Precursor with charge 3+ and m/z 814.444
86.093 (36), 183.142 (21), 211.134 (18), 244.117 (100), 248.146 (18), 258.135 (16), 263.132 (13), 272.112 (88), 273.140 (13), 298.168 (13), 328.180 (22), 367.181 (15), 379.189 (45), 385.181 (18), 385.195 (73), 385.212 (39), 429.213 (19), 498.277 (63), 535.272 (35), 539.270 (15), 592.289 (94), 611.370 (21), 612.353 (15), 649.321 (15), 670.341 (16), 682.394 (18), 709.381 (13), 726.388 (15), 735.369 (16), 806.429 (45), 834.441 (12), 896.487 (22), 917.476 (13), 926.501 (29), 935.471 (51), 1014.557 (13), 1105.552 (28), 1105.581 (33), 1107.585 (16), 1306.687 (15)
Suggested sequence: [+57.0215]-DVLLLDVTPLSLGIETLGGVMTK
Reliability: 0.35
What each peak is:
86.093 imm. L/I
244.117 a2
248.146 y2
258.135 internal SLG
272.112 b2
298.168 internal VTP
328.180 internal LDV
367.181 b3-H2O
379.189 y3
385.212 b3
498.277 b4
535.272 y5
592.289 y6
611.370 b5
726.388 b6
806.429 y8
917.476 y9-H2O
926.501 b8
935.471 y9
1105.581 y11

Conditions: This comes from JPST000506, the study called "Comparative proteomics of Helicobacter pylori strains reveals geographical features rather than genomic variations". The sample: organism: Helicobacter pylori. The digesting enzyme was trypsin.